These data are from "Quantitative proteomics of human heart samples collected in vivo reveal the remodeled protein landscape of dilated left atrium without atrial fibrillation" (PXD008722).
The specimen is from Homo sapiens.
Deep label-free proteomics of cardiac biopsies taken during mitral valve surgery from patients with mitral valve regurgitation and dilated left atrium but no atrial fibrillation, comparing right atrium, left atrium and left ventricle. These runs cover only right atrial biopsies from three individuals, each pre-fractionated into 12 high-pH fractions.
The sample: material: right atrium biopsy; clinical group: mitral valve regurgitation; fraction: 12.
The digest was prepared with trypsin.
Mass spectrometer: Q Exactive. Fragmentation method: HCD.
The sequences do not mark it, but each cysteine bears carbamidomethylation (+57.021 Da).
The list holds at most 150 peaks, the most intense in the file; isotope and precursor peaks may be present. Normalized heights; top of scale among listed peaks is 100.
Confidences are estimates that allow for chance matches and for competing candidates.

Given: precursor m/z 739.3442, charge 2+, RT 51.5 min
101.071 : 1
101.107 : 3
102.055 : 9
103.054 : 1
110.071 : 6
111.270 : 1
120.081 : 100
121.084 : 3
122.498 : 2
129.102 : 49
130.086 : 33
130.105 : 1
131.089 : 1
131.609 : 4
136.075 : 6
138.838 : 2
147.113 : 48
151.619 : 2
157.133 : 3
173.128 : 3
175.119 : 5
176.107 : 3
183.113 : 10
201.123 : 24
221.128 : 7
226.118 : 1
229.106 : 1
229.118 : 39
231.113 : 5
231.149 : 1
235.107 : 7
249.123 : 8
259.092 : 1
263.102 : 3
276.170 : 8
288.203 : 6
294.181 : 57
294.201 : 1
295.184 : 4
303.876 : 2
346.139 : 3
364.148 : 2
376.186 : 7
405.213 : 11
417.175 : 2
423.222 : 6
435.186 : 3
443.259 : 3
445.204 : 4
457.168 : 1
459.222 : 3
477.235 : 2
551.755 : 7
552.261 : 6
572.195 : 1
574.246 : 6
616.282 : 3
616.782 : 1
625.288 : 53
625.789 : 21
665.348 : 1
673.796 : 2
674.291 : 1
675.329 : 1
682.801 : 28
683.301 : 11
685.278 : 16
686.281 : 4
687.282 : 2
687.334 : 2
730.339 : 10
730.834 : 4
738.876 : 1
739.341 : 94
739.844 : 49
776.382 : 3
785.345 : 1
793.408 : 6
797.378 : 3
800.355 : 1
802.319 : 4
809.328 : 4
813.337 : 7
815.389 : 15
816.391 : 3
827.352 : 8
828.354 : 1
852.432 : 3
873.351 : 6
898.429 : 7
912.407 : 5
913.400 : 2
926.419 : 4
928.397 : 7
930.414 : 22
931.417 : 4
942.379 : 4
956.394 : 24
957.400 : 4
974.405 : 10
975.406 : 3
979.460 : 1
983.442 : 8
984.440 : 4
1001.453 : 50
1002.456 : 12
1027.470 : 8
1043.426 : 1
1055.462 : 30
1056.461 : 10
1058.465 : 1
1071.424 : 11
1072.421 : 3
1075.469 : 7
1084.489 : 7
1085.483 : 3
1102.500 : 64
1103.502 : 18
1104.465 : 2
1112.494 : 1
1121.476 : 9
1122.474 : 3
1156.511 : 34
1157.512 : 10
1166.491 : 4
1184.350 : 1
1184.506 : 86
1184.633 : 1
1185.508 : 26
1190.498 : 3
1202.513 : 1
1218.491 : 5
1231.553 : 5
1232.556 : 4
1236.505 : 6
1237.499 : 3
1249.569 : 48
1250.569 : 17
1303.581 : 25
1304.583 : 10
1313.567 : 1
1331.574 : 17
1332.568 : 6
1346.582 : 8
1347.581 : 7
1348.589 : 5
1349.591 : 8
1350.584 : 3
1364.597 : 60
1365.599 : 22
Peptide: IDFTADQIEEFK with a sodium ion in place of a proton (+21.982 Da) (unlocalised)
Confidence: 90%
Not ruled out: nothing close
Species: Homo sapiens
Observed mass: 1476.674 Da
Ions assigned: {"101.071": "imm(Q)", "101.107": "imm(K)", "102.055": "imm(E)", "120.081": "imm(F)", "121.084": "imm(F)+i", "129.102": "y1-H2O", "130.086": "y1-NH3", "130.105": "y1-H2O+i", "131.089": "y1-NH3+i", "147.113": "y1", "201.123": "a2", "221.128": "internal-FT-CO", "229.118": "b2", "231.113": "internal-FT-H2O", "235.107": "internal-DF-CO", "249.123": "internal-FT", "259.092": "internal-EE", "263.102": "internal-DF", "276.170": "y2-H2O", "294.181": "y2", "295.184": "y2+i", "346.139": "internal-DFT-H2O", "364.148": "internal-DFT", "376.186": "b3", "405.213": "y3-H2O", "423.222": "y3", "435.186": "internal-DFTA", "457.168": "internal-FTAD[Cation:Na]", "459.222": "b4-H2O", "477.235": "b4", "551.755": "y9^2", "552.261": "y9^2+i", "616.282": "y10-H2O^2", "616.782": "y10-H2O^2+i", "625.288": "y10^2", "625.789": "y10^2+i", "665.348": "y5", "673.796": "y11-H2O^2", "682.801": "y11^2", "683.301": "y11^2+i", "685.278": "b6", "686.281": "b6+i", "687.282": "b6+2i", "730.339": "parent-H2O^2", "730.834": "parent-H2O^2+i", "739.341": "parent^2", "739.844": "parent^2+i", "776.382": "y6-NH3", "785.345": "a7", "793.408": "y6", "813.337": "b7", "898.429": "a8", "912.407": "y7-H2O", "926.419": "b8", "930.414": "y7", "931.417": "y7+i", "983.442": "y8-H2O", "984.440": "y8-H2O+i", "1001.453": "y8", "1002.456": "y8+i", "1027.470": "a9", "1055.462": "b9", "1056.461": "b9+i", "1084.489": "y9-H2O", "1085.483": "y9-H2O+i", "1102.500": "y9", "1103.502": "y9+i", "1156.511": "a10", "1157.512": "a10+i", "1166.491": "b10-H2O", "1184.506": "b10", "1185.508": "b10+i", "1231.553": "y10-H2O", "1232.556": "y10-H2O+i", "1249.569": "y10", "1250.569": "y10+i", "1303.581": "a11", "1304.583": "a11+i", "1313.567": "b11-H2O", "1331.574": "b11", "1332.568": "b11+i", "1346.582": "y11-H2O", "1347.581": "y11-H2O+i", "1348.589": "y11-H2O+2i", "1364.597": "y11", "1365.599": "y11+i"}